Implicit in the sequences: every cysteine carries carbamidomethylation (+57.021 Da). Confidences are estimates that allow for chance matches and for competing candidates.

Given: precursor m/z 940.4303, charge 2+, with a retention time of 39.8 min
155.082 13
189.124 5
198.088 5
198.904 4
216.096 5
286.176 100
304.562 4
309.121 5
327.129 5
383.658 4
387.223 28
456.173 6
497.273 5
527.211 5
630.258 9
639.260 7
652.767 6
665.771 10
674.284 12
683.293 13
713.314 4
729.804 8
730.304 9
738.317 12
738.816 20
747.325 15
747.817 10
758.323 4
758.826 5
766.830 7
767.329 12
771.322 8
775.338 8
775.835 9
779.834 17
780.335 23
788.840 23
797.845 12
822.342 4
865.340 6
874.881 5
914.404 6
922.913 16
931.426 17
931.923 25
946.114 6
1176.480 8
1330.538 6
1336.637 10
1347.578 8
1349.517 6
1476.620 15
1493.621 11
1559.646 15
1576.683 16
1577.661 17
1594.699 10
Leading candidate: QSQEASNHSSHTAQTPGI
Confidence: fairly high, 90%
Competing matches: none found
Precursor error: +0.2 ppm
Protein match: Large ribosomal subunit protein bL17m (MRPL17, Q9NRX2)
Residues: 158-175
Species: Homo sapiens
Precursor neutral mass: 1878.846 Da
Stretches of unproven order: Q1-S2, Q3-A5, S6-A13
What each peak is: 189.124 y2 | 286.176 y3 | 387.223 y4 | 1336.637 y13 | 216.096 b2 | 683.293 b13(2+) | 1493.621 b14 | 747.325 b14(2+) | 1594.699 b15 | 797.845 b15(2+) | 874.881 b17(2+) | 497.273 y5-H2O | 198.088 b2-H2O | 327.129 b3-NH3 | 456.173 b4-NH3 | 527.211 b5-NH3 | 865.340 b8-NH3 | 1176.480 b11-NH3 | 639.260 b12-NH3(2+) | 1347.578 b13-H2O | 674.284 b13-H2O(2+) | 1476.620 b14-NH3 | 738.317 b14-H2O(2+) | 738.816 b14-NH3(2+) | 1576.683 b15-H2O | 1577.661 b15-NH3 | 788.840 b15-H2O(2+) | 931.426 parent-H2O(2+) | 931.923 parent-NH3(2+) | 155.082 int. PG

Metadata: Species listed for the study: Homo sapiens and Mus musculus. The protein sample was treated with trypsin for digestion. For these measurements the instrument was Q Exactive.